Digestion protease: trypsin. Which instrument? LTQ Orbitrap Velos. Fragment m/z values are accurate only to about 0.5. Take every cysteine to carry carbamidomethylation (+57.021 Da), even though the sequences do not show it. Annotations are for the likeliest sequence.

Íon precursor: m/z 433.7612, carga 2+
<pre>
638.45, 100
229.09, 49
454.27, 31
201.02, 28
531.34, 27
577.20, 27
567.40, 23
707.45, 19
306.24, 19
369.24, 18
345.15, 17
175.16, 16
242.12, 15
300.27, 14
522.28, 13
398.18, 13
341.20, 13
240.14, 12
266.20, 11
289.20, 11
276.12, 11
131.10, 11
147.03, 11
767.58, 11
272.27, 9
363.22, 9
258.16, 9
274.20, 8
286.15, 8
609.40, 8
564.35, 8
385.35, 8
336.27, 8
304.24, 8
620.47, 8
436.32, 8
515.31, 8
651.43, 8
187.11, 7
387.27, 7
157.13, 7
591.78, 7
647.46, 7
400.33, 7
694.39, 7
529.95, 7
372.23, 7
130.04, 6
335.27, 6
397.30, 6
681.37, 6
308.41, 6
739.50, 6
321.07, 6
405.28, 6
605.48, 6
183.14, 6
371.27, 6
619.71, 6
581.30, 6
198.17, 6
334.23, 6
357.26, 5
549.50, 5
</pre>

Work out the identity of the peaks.
147.03	y1 +K
341.20	y3 +GH
454.27	y4 +I
567.40	y5 +I
638.45	y6 +A
767.58	y7 +E
229.09	b2 +VE
300.27	b3 +A
130.04	y1-NH3
266.20	y2-H2O
436.32	y4-H2O
272.27	a3

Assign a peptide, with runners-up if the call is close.
VEAIIGHK
Estimated probability: 99%
Also possible: -

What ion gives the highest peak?
m/z 638.45 is due to y6, that is, the last 6 residues (AIIGHK), charge 1+.

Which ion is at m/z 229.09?
The identity of the m/z 229.09 peak is b2: the first 2 residues (VE), charge 1+.

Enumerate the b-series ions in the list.
b2 and b3.

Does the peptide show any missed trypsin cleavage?
Missed sites: 0.